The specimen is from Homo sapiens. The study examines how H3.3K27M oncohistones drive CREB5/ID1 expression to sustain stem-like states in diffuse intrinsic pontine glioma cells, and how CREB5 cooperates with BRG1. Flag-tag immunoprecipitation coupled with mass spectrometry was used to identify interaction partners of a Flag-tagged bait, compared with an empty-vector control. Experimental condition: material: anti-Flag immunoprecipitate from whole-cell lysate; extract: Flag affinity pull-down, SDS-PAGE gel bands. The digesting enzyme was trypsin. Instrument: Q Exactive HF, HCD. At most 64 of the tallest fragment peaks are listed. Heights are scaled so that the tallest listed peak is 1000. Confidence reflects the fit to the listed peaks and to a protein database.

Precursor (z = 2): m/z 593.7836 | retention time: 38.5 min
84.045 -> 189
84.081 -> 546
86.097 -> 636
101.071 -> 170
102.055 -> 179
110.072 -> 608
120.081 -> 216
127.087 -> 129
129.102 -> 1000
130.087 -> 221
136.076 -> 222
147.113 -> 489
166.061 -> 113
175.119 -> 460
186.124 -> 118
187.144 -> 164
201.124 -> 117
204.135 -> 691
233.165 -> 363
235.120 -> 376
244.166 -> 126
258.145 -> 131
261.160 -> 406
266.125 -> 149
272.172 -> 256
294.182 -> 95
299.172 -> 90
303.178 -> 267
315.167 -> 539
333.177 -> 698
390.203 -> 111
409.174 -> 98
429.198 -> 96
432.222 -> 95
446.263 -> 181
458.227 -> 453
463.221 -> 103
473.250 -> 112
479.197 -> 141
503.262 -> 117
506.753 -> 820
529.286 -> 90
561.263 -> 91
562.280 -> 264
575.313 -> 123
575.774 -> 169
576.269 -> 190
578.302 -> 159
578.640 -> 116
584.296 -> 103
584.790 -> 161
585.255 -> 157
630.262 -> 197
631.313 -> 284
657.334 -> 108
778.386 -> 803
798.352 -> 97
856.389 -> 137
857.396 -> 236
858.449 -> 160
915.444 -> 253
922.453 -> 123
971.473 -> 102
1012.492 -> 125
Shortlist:
1) SSPHFQAEQR 99%
Modified residues: none
Chemical formula: C50H75N17O17
Theoretical neutral mass: 1185.5527 Da
Precursor error: -0.0 ppm
Share of listed intensity explained: 31%
Protein match: SUN domain-containing protein 2 (SUN2, Q9UH99)
Annotated peaks:
- imm. E-H2O, 84.05
- imm. Q, 101.07
- imm. E, 102.06
- imm. H, 110.07
- imm. F, 120.08
- y1, 175.12
- y2, 303.18
- y3, 432.22
- y7^2, 458.23
- y4, 503.26
- y8^2, 506.75
- y5, 631.31
- y6, 778.39
- y7, 915.44
- y8, 1012.49